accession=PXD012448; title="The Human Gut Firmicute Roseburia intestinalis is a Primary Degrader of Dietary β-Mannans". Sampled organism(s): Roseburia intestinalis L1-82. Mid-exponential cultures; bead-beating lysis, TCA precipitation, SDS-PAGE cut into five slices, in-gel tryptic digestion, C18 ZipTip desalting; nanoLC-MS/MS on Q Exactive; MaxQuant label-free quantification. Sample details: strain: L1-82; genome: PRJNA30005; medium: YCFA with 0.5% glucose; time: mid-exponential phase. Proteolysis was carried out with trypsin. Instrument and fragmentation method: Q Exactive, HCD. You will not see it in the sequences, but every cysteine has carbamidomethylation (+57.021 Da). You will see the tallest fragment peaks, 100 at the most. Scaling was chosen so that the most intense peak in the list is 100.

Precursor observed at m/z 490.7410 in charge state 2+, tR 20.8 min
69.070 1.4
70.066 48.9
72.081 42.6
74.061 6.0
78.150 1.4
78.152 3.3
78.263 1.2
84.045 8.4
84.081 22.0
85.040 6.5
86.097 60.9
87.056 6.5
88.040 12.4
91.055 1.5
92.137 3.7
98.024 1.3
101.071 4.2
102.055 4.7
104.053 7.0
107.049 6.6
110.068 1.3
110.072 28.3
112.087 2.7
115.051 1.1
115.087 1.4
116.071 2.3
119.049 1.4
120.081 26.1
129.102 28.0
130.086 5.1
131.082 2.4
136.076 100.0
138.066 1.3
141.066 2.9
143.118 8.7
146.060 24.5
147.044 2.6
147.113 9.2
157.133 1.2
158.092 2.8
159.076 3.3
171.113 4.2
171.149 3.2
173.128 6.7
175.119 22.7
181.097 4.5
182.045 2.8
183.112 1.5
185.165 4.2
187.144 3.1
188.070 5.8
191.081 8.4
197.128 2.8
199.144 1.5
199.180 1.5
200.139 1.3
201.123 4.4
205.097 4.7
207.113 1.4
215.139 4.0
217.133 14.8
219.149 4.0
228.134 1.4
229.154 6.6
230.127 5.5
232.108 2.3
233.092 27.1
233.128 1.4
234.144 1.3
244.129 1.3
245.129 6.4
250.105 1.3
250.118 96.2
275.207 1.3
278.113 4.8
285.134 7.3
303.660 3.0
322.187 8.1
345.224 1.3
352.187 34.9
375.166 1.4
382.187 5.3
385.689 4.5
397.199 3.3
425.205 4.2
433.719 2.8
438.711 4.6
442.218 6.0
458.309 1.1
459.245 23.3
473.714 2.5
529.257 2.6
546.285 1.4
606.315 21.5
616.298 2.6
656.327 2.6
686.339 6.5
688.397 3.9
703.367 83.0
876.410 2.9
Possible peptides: {"NYPFHFR": 0.99}
Calculated mass: 979.4664 Da
Intensity explained: 56%
Bond coverage: 6 of 6
Neutral mass: 979.467 Da
Ions assigned: 70.066 imm(P), 87.056 a1+, 110.072 imm(H), 112.087 imm(R-NH3), 120.081 imm(F), 136.076 imm(Y), 158.092 y1-NH3+, 175.119 y1+, 217.133 int PF-CO, 245.129 int PF, 250.118 a2+, 278.113 b2+, 285.134 int FH, 303.660 y4++, 322.187 y2+, 352.187 y5++, 375.166 b3+, 382.187 int PFH, 425.205 y6-NH3++, 433.719 y6++, 442.218 y3-NH3+, 459.245 y3+, 529.257 int PFHF, 606.315 y4+, 686.339 y5-NH3+, 703.367 y5+